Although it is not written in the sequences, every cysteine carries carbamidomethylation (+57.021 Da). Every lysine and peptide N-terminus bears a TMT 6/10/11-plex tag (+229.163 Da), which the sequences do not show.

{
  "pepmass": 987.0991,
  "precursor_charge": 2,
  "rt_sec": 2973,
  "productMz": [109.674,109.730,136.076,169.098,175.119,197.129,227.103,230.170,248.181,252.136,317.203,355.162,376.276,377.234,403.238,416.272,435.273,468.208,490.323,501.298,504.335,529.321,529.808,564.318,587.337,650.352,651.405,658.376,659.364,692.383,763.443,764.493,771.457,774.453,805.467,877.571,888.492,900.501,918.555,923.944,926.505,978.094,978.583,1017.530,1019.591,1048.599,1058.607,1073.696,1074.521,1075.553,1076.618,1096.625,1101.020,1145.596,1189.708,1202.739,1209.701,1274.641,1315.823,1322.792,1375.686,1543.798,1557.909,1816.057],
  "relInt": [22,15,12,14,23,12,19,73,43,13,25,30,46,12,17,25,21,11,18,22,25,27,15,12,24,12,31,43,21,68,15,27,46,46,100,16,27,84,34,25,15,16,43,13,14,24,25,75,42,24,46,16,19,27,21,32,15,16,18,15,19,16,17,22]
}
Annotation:
376.276 y1
504.335 y2
651.405 y3
764.493 y4
877.571 y5
1073.696 y7
1202.739 y8
1315.823 y9
317.203 b1
416.272 b2
587.337 b4
658.376 b5
771.457 b6
900.501 b7
1096.625 b9
1209.701 b10
1322.792 b11
978.094 precursor-18^2
978.583 precursor-17^2
230.170 intact tag
Proposed peptide: SVGNAIEPVILFQK
Certainty: 0.99
Calculated monoisotopic mass: 1972.1763 Da
Precursor mass error: +3.7 ppm
Bonds covered: 11 of 13
Protein match: Microtubule-associated protein 1B (Map1b, P15205)
Protein positions: 401-414
Organism: Rattus norvegicus
Observed mass: 1972.184 Da
Order not shown by the fragments: G3-N4, P8-V9
Likely co-fragmented peptide: FICIYPAYLNNK (2+, m/z 987.56): b2 490.323, b3 650.352, b4 763.443, b5 926.505, y7 1048.599

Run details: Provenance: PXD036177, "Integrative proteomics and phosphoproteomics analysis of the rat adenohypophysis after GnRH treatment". The biological source of the sample is Rattus norvegicus. Recorded for this sample: material: adenohypophysis; multiplexed conditions: negative control and GnRH (gonadorelin) treated. Digestion protease: trypsin. For these measurements the instrument was Q Exactive HF and fragmentation was done by HCD.